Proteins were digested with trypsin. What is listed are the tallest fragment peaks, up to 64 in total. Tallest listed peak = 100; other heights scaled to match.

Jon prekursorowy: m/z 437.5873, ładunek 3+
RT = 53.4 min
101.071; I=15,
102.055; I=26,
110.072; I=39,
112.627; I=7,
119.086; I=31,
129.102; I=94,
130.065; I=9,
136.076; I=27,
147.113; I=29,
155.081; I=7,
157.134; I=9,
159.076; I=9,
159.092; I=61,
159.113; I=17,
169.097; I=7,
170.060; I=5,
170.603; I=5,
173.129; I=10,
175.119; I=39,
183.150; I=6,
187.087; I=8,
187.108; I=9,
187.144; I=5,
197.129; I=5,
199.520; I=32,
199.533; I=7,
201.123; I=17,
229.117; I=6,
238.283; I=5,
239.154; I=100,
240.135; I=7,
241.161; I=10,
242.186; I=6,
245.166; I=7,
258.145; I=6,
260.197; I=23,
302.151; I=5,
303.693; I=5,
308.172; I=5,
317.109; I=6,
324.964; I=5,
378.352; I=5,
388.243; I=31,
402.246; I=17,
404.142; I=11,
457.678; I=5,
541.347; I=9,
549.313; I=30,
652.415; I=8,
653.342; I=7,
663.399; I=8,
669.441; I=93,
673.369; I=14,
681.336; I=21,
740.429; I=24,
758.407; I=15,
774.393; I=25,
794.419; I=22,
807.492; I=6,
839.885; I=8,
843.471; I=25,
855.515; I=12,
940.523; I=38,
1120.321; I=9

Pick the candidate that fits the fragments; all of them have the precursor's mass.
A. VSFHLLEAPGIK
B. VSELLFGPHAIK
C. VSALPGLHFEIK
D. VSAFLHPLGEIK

(C)
b and y ion matches: 4 for A, 4 for B, 7 for C and 4 for D.

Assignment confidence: 99%
Peak assignments: y1-H2O+ (129.102); imm. H (110.072); y8+ (940.523); y1+ (147.113); imm. E (102.055); y7+ (843.471); y2+ (260.197); a2+ (159.113); y5+ (673.369); b2+ (187.108); b2-H2O+ (169.097); b3-H2O+ (240.135); y2-H2O+ (242.186); b3+ (258.145)